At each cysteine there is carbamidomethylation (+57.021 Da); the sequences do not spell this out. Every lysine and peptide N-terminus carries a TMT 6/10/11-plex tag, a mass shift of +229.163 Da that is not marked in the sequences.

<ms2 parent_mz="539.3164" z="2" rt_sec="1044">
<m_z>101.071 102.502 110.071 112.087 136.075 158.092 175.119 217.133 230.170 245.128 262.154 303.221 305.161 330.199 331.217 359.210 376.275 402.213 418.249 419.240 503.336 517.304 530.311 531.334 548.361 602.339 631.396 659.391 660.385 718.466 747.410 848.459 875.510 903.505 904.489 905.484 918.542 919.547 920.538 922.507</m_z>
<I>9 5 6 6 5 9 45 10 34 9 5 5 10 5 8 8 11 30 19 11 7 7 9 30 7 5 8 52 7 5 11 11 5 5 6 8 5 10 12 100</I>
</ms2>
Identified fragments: 175.119 is y1 +R, 419.240 is y3 +PF, 660.385 is y5 +IQ, 747.410 is y6 +S, 331.217 is b1 +T, 418.249 is b2 +S, 531.334 is b3 +I, 659.391 is b4 +Q, 903.505 is b6 +PF, 158.092 is y1-NH3, 305.161 is y2-NH3, 402.213 is y3-NH3, 303.221 is a1, 503.336 is a3, 631.396 is a4, 530.311 is p-H2O^2+, 217.133 is internal PF-CO, 245.128 is internal PF, 101.071 is imm Q, 112.087 is imm R-NH3, 230.170 is intact tag
Top hit: TSIQPFR
Match confidence: 0.98
Runners-up: none found
Modified residues: only the fixed ones
Elemental formula: C46[13C]4H81N12[15N]O13
Error: +0.1 ppm
Share of listed intensity explained: 60%
Order not fixed by the main ion series: P5-F6

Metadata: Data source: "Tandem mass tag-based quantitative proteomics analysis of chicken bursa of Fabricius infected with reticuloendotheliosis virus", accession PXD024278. Sample: Gallus gallus. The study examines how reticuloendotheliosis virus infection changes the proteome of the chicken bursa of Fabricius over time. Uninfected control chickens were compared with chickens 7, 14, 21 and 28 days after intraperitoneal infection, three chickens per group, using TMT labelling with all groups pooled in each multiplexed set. Conditions of this sample: strain: specific-pathogen-free chicken; material: bursa of Fabricius; fraction: 5. Enzyme: trypsin. Acquisition: HCD on Q Exactive Plus.